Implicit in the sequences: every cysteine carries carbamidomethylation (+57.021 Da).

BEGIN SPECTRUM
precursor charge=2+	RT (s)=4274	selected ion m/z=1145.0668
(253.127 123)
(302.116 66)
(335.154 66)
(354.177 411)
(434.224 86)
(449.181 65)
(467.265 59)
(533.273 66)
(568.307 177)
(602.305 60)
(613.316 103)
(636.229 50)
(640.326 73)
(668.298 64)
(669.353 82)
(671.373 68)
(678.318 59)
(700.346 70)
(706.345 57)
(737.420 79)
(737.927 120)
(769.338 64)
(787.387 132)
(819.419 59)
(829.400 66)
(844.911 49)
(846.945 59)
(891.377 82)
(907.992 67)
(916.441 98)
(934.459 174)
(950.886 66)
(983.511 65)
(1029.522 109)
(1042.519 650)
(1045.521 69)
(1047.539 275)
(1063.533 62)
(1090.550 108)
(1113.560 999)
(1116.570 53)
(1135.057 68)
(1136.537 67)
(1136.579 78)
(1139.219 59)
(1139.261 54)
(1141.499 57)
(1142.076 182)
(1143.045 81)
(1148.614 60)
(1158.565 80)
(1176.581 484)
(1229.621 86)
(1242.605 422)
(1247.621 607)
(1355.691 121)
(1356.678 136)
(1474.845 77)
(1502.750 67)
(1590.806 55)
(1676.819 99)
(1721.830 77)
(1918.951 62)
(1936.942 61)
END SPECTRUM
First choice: AIDLAESSFLEAPEFTTITPH
Reliability: 0.99
Monoisotopic mass: 2288.1212 Da; Precursor error: -1.0 ppm; Cleavages seen: 12 of 20; Precursor neutral mass: 2288.119 Da
Fragment ions: y10 (1113.560), y9 (1042.519), b12 (1247.621), b11 (1176.581), y11 (1242.605), y3 (354.177), b10 (1047.539), y5 (568.307), b9 (934.459), b8 (787.387), y2 (253.127), y12 (1355.691), b10-H2O (1029.522), b6 (613.316), y15 (1676.819), b9-H2O (916.441), b12-H2O (1229.621), y6 (669.353), b11-H2O (1158.565), b16 (1721.830), b7 (700.346), p-NH3^2+ (1136.537), y13 (1502.750), y4 (467.265)

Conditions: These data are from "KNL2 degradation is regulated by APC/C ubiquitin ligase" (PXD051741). Taxon: Arabidopsis thaliana. The sample: extract: IgG bead affinity purification, in-gel tryptic digest. Cleaved with trypsin. Instrument = maXis.